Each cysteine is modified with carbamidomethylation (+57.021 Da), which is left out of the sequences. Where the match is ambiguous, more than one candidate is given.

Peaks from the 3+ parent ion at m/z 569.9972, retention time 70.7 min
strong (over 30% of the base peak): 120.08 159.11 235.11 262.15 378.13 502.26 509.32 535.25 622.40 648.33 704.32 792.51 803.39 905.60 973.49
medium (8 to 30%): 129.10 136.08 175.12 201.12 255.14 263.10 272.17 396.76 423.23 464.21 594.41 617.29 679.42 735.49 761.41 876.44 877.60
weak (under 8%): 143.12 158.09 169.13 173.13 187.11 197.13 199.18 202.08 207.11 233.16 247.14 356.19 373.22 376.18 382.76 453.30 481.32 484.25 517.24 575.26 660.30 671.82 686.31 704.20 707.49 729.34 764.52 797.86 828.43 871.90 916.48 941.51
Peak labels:
y1: 175.12
y2: 272.17
y3: 373.22
y4: 502.26
y5: 617.29
y6: 704.32
y7: 803.39
y8: 916.48
y9: 973.49
b5: 509.32
b6: 622.40
b7: 735.49
b8: 792.51
b8^2: 396.76
b9: 905.60
b9^2: 453.30
y1-17: 158.09
y2-17: 255.14
y3-17: 356.19
y4-18: 484.25
y6-18: 686.31
a5: 481.32
a6: 594.41
a7: 707.49
a8: 764.52
a9: 877.60
internal VS-28: 159.11
internal VP-28: 169.13
internal VS: 187.11
internal VP: 197.13
What it could be:
1. GRVPVILGLVSDETPR [almost certain]
Modifications: none
Molecular formula: C75H130N22O23
Calculated mass: 1706.9679 Da
Precursor error: +1.1 ppm
Matched intensity: 56%
Backbone bonds with an ion: 11 of 15
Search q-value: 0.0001
Stretches of unproven order: G1-V5

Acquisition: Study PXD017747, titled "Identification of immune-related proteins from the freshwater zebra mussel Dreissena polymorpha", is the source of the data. The sample material stems from Dreissena polymorpha. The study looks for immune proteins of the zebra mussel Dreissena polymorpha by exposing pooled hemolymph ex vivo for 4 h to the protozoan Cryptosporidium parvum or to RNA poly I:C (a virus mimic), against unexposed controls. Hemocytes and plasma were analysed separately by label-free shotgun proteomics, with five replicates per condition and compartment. Protease: trypsin. Spectrometer: Q Exactive HF.